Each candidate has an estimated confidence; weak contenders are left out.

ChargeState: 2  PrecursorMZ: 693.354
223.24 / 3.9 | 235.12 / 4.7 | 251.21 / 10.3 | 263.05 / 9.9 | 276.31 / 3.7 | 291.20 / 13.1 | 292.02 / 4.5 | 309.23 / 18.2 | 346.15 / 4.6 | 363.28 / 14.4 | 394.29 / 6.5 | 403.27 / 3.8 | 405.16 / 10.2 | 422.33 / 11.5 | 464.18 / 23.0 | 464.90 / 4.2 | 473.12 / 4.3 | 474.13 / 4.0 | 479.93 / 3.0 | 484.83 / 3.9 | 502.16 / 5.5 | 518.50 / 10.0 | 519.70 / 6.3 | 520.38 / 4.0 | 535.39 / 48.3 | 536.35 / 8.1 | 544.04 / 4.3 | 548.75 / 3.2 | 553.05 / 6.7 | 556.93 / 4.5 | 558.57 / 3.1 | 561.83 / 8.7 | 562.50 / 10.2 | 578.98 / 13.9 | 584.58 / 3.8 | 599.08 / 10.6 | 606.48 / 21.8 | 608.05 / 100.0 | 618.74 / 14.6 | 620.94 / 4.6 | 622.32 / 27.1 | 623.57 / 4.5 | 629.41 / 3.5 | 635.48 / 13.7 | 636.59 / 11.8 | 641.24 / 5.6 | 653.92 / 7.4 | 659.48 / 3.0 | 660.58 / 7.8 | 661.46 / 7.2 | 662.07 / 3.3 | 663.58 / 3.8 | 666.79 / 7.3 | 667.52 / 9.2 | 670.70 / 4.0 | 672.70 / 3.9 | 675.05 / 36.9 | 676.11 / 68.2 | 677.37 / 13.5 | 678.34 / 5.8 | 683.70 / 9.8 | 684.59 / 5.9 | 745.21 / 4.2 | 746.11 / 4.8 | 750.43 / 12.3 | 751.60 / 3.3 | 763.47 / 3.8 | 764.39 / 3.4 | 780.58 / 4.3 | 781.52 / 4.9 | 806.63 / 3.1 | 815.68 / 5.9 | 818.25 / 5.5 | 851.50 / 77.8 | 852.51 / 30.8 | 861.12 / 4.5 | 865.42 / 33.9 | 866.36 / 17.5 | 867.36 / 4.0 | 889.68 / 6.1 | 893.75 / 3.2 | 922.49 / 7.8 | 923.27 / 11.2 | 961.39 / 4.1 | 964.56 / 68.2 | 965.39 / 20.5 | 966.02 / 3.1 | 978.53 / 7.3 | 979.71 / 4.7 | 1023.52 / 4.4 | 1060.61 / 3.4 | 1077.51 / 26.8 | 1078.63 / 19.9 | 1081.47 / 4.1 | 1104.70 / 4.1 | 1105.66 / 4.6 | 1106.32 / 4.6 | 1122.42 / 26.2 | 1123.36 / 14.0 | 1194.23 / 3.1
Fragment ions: 276.31: y2 +TR, 363.28: y3 +S, 464.18: y4 +T, 606.48: y6 +AA, 677.37: y7 +A, 851.50: y8 +C[Propionamide], 964.56: y9 +L, 1077.51: y10 +L, 608.05: y11^2 +H, 309.23: b3 +NGH, 422.33: b4 +L, 780.58: b7 +LC[Propionamide]A, 922.49: b9 +AA, 1023.52: b10 +T, 659.48: y7-18, 1060.61: y10-17, 599.08: y11-18^2, 291.20: b3-18, 405.16: b4-17, 763.47: b7-17, 394.29: a4, 535.39: y5 or b5, 678.34: y7 isotope, 852.51: y8 isotope, 965.39: y9 isotope, 1078.63: y10 isotope
Peptide: NGHLLC[Propionamide]AAATSTR (0.70)

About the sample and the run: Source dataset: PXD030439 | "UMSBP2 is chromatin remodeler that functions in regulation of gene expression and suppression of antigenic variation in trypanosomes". The sample is from Trypanosoma brucei. The sample: material: cell lysate; treatment: affinity pull-down with TbUMSBP2 bait; extract: high-salt eluate, SDS-PAGE gel band, tryptic digest. The protease here was trypsin. Fragment spectra were generated by CID and measured on LTQ Orbitrap. MS2 resolution: low (0.5 m/z tolerance).